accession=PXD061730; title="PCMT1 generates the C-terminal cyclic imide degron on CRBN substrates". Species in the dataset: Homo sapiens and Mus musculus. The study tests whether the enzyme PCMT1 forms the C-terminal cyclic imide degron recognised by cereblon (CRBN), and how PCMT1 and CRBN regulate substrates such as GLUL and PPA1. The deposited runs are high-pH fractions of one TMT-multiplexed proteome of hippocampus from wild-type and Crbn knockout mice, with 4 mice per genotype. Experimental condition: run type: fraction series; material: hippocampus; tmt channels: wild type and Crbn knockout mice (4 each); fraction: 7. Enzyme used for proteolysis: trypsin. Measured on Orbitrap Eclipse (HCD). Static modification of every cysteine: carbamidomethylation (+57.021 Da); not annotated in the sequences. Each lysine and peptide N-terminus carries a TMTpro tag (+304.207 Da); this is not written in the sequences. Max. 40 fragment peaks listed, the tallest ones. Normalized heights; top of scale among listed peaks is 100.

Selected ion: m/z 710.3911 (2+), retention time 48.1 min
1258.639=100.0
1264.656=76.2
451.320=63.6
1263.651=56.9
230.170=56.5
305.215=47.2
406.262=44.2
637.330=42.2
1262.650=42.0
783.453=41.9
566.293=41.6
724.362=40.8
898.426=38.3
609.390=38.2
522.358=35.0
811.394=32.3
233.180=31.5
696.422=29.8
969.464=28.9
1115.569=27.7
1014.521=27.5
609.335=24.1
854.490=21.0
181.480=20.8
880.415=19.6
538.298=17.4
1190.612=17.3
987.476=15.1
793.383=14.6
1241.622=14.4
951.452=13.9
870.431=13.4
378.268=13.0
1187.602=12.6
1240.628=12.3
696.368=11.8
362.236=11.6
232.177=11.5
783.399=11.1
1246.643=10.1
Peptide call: TCASSSAK
Probability: 99%
PTMs: only the fixed ones
Molecular formula: C46[13C]14H104N12[15N]4O20S
Matched intensity: 58%
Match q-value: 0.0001
From protein: Arf-GAP with SH3 domain, ANK repeat and PH domain-containing protein 1 (Asap1, Q9QWY8)
Location: 571-578
Organism: Mus musculus
Order not fixed by the main ion series: none
Assigned peaks: y1 (451.320) | y2 (522.358) | y3 (609.390) | y4 (696.422) | y5 (783.453) | y6 (854.490) | y7 (1014.521) | b1 (406.262) | b2 (566.293) | b3 (637.330) | b4 (724.362) | b5 (811.394) | b6 (898.426) | b7 (969.464) | b5-H2O (793.383) | b6-H2O (880.415) | b7-H2O (951.452) | a1 (378.268) | a2 (538.298) | a3 (609.335) | a4 (696.368) | a5 (783.399) | a6 (870.431) | tag ion (305.215)